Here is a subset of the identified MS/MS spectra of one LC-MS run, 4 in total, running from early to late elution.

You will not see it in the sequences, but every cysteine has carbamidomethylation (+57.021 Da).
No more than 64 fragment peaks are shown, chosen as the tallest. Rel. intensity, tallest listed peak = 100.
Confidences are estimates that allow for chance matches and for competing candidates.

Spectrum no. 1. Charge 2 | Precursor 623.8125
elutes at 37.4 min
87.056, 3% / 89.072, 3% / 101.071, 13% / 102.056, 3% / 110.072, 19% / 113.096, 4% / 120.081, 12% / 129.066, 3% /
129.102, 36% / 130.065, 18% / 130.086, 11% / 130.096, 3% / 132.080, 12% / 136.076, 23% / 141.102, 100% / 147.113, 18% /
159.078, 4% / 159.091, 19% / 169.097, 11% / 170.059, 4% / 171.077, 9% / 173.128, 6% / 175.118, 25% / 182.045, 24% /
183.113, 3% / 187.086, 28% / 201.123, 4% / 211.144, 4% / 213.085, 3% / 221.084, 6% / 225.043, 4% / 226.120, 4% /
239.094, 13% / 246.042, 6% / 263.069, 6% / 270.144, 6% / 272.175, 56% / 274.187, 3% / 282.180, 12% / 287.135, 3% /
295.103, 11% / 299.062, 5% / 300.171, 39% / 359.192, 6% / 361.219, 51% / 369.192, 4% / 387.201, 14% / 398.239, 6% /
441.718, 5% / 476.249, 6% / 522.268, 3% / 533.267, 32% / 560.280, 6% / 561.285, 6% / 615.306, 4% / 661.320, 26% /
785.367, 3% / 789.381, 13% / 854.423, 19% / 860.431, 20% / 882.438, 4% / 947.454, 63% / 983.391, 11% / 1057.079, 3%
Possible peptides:
  LWSAQQGN[Deamidated]SVR | 0.99
Elemental formula: C53H83N17O18 | Precursor mass error: +0.2 ppm | Bonds covered: 9 of 10 | Source protein: TAF5-like RNA polymerase II p300/CBP-associated factor-associated factor 65 kDa subunit 5L (TAF5L, O75529) | Observed mass: 1245.610 Da | Stretches of unproven order: L1-W2
Fragment ions:
- 101.071: immonium Q
- 159.078: int SA
- 159.091: immonium W
- 175.118: y1
- 272.175: a2
- 274.187: y2
- 287.135: int SAQ
- 300.171: b2
- 361.219: y3
- 369.192: b3-H2O
- 387.201: b3
- 476.249: y4
- 533.267: y5
- 615.306: precursor-NH3²⁺
- 661.320: y6
- 789.381: y7
- 860.431: y8
- 947.454: y9

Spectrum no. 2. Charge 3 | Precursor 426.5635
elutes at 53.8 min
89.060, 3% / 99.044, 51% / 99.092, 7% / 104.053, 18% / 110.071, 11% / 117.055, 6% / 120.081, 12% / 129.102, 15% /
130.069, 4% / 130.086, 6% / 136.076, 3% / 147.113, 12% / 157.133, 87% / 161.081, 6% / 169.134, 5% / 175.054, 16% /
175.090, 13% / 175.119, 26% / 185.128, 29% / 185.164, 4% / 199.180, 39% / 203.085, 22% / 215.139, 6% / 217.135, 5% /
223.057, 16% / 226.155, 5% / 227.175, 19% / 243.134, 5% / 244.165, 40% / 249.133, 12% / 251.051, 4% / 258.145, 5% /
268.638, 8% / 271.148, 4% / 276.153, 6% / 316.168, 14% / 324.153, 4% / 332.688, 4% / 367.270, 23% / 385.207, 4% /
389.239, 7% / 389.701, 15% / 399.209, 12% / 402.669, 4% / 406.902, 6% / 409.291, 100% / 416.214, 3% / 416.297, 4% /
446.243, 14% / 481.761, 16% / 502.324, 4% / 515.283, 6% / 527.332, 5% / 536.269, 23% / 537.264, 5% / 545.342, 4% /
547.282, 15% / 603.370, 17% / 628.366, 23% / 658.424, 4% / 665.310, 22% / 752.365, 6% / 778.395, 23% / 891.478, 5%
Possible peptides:
  ALMAILEHSHR | 0.99
Elemental formula: C55H92N18O15S | Precursor mass error: -1.8 ppm | Bonds covered: 8 of 10 | Source protein: General transcription factor II-I repeat domain-containing protein 1 (GTF2IRD1, Q9UHL9) | Observed mass: 1276.669 Da | Stretches of unproven order: A1-L2, S9-H10
Fragment ions:
- 104.053: immonium M
- 110.071: immonium H
- 157.133: a2
- 175.119: y1
- 185.128: b2
- 268.638: y4²⁺
- 316.168: b3
- 324.153: y5-H2O²⁺
- 389.701: y6²⁺
- 399.209: y3
- 446.243: y7²⁺
- 481.761: y8²⁺
- 536.269: y4
- 547.282: y9²⁺
- 665.310: y5
- 778.395: y6
- 891.478: y7

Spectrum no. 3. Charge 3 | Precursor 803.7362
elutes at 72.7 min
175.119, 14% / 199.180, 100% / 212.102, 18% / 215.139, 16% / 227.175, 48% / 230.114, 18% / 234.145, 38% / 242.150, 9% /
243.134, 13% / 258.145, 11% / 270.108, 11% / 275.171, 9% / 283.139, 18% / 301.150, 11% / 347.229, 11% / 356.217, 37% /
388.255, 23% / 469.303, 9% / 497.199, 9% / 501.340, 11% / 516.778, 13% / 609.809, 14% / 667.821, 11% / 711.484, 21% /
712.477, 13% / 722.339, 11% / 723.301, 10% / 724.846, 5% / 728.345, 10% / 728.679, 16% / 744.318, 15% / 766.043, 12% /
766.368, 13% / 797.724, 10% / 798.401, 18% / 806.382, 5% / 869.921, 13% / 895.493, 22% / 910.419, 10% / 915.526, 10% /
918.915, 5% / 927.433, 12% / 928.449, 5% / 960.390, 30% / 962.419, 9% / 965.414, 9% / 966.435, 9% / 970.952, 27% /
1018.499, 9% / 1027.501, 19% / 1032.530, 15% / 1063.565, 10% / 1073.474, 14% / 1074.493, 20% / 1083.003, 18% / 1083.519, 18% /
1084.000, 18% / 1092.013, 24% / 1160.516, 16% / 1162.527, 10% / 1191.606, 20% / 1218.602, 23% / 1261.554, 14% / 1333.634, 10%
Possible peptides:
  LIELSDKYNN[Deamidated]GEHGQYSLLSK | 0.99
Elemental formula: C106H165N27O37 | Precursor mass error: +0.3 ppm | Bonds covered: 12 of 20 | Source protein: Zinc finger protein 639 (ZNF639, Q9UID6) | Observed mass: 2408.187 Da | Stretches of unproven order: K7-N9, G11-E12, G14-L18, S20-K21
Fragment ions:
- 199.180: a2
- 215.139: int IE-CO
- 227.175: b2
- 234.145: y2
- 243.134: int IE
- 347.229: y3
- 356.217: b3
- 469.303: b4
- 516.778: y9²⁺
- 609.809: y11²⁺
- 728.345: y19³⁺
- 728.679: y19³⁺ isotope
- 766.043: y20³⁺
- 797.724: precursor-H2O³⁺
- 869.921: y15²⁺
- 895.493: y8
- 918.915: y16-NH3²⁺
- 927.433: y16²⁺
- 966.435: b17-H2O²⁺
- 970.952: y17²⁺
- 1018.499: y18-H2O²⁺
- 1027.501: y18²⁺
- 1083.003: y19-H2O²⁺
- 1092.013: y19²⁺
- 1218.602: y11
- 1333.634: y12

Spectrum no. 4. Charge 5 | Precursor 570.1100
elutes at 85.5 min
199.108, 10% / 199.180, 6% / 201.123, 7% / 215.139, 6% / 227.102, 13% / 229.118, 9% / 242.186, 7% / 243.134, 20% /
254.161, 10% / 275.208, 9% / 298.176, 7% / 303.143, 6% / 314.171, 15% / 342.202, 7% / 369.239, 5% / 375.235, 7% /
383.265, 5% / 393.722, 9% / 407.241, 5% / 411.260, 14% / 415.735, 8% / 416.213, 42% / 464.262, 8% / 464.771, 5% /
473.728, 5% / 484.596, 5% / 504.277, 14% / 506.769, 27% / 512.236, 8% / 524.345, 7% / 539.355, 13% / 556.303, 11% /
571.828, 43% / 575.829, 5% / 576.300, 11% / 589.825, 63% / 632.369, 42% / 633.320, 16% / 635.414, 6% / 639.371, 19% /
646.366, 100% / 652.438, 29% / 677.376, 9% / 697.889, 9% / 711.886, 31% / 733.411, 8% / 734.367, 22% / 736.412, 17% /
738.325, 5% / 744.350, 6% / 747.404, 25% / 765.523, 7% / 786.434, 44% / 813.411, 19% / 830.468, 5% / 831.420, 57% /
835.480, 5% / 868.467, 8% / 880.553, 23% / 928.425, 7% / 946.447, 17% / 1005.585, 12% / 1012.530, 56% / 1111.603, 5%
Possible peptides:
  PRPPRPEPPPGLMALEVPEPLGEDKK | 0.90
Elemental formula: C128H208N34O37S | Precursor mass error: -0.8 ppm | Bonds covered: 12 of 25 | Source protein: RNA-binding protein 42 (RBM42, Q9BTD8) | Observed mass: 2845.514 Da | Stretches of unproven order: P1-R2, P3-E7, P9-G11, L15-E16, P18-E19, P20-L21, G22-D24
Fragment ions:
- 199.108: int PE-CO
- 201.123: int EV-CO
- 215.139: int LE-CO
- 227.102: int PE
- 229.118: int EV
- 243.134: int LE
- 254.161: b2
- 275.208: y2
- 314.171: int ALE
- 342.202: int LEV
- 393.722: y7²⁺
- 415.735: b7²⁺
- 464.262: b8²⁺
- 504.277: b9-NH3²⁺
- 506.769: y9²⁺
- 512.236: int PLGED
- 556.303: y10²⁺
- 576.300: y5
- 589.825: b11²⁺
- 646.366: b12²⁺
- 711.886: b13²⁺
- 747.404: b14²⁺
- 786.434: y7
- 830.468: b7
- 868.467: b16²⁺
- 1012.530: y9
- 1111.603: y10

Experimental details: Sample from Homo sapiens. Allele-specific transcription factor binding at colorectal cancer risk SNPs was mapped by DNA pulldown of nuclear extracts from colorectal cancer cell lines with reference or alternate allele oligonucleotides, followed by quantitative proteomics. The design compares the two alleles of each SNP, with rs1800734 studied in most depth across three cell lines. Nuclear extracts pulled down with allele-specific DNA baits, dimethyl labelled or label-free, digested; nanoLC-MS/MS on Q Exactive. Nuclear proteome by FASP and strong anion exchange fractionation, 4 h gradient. Sample details: strain: SNU175. The enzyme used for digestion was trypsin. Frag. method: HCD.